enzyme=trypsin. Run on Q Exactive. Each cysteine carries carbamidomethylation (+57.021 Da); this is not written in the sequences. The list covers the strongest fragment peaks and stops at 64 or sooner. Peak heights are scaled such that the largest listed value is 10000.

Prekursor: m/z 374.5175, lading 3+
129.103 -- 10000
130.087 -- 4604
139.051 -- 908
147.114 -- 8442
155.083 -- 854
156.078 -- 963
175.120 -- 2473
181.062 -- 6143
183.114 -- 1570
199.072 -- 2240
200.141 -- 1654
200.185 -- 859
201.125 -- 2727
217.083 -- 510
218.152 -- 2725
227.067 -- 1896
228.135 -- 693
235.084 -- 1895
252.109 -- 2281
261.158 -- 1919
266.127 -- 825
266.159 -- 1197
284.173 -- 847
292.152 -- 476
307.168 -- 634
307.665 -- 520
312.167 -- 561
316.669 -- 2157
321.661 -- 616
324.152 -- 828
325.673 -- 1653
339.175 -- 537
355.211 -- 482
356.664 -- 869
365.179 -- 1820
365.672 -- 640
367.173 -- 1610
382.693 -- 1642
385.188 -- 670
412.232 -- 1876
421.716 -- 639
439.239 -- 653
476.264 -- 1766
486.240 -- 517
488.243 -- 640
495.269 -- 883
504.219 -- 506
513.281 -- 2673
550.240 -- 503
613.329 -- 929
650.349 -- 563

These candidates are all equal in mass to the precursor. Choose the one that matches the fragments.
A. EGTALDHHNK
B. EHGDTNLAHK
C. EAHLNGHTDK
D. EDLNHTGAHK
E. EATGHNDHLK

Best fit: D
Matched b and y fragment ions: 2 for A, 3 for B, 1 for C, 9 for D and 1 for E.

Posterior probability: 0.99
Labelled peaks:
- y1-H2O, 129.103
- y1-NH3, 130.087
- y1, 147.114
- a2, 217.083
- b2-H2O, 227.067
- internal GAH, 266.127
- y2, 284.173
- y6-H2O^2, 316.669
- y6^2, 325.673
- y3, 355.211
- internal HTGA, 367.173
- y7^2, 382.693
- y4, 412.232
- y8^2, 439.239
- y9-NH3^2, 488.243
- y5-H2O, 495.269
- y5, 513.281
- y6, 650.349